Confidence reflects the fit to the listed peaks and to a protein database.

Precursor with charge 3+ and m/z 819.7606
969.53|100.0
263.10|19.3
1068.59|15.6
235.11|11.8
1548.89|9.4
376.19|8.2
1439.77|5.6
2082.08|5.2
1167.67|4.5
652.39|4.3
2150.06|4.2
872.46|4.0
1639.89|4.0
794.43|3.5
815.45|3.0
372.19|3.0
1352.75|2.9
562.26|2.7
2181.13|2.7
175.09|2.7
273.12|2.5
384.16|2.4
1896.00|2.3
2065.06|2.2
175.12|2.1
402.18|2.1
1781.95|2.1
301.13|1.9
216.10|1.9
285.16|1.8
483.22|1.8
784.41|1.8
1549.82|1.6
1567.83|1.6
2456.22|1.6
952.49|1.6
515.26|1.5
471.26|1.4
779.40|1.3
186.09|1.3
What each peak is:
ion	m/z
y1 +R	175.12
y6	652.39
y7 +Y	815.45
y8 +G	872.46
y9 +P	969.53
y10 +V	1068.59
y11 +V	1167.67
y13 +GQ	1352.75
y14 +S	1439.77
y15 +Q	1567.83
y15^2	784.41
y17 +TL	1781.95
y18 +N	1896.00
y19 +W	2082.08
b2 +DF	263.10
b3 +I	376.19
b4 +W	562.26
y9-17	952.49
y15-18	1549.82
y19-17	2065.06
a2	235.11
internal GQ	186.09
internal NT	216.10
internal QSG	273.12
internal GQV	285.16
internal WN	301.13
internal SGQV	372.19
internal WNT	402.18
internal IWNT	515.26
Call: DFIWNTLQSGQVVPGYGHAVLR (very high)
PTMs: none
Error: -0.0 ppm
Bonds covered: 14 of 21
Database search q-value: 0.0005
Protein match: Citrate synthase (NEMVEDRAFT_v1g82156, A7RI62)
Protein's organism: Nematostella vectensis
Precursor neutral mass: 2456.260 Da

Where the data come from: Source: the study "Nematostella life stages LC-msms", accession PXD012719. Species of origin: Nematostella vectensis. Proteolysis: trypsin. Instrument for these spectra: Q Exactive. The software merged each recognised isotope cluster into one peak at charge 1.